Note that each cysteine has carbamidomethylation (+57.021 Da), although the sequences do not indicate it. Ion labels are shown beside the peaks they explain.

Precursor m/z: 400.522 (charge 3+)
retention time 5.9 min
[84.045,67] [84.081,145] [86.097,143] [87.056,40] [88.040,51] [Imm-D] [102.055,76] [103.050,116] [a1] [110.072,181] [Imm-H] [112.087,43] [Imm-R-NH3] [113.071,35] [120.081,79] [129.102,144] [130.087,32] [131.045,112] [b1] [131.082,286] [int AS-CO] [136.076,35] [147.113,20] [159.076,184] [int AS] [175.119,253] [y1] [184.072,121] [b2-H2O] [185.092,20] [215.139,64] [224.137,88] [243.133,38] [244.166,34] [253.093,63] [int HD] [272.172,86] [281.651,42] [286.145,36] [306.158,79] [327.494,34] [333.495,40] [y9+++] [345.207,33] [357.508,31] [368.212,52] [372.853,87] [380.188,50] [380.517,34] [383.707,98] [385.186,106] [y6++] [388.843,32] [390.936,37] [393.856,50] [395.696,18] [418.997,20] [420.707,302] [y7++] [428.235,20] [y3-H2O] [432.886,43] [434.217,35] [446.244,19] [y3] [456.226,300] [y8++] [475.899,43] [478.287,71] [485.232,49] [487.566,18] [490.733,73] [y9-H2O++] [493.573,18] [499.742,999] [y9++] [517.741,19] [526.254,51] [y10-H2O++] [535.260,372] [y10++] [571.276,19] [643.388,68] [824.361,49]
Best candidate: [+43.0058]-SASAAAHDRDR
Confidence: 0.99
PTMs: carbamylation on the N-terminus; Formula: C45H74N20O19; Cleavages seen: 7 of 10; Protein: Autism susceptibility gene 2 protein (AUTS2, Q8WXX7); Position in protein: 818-828; Precursor neutral mass: 1198.544 Da

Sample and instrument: The sample material stems from Homo sapiens. Proteins were cut into peptides with trypsin. Ion dissociation was performed by HCD.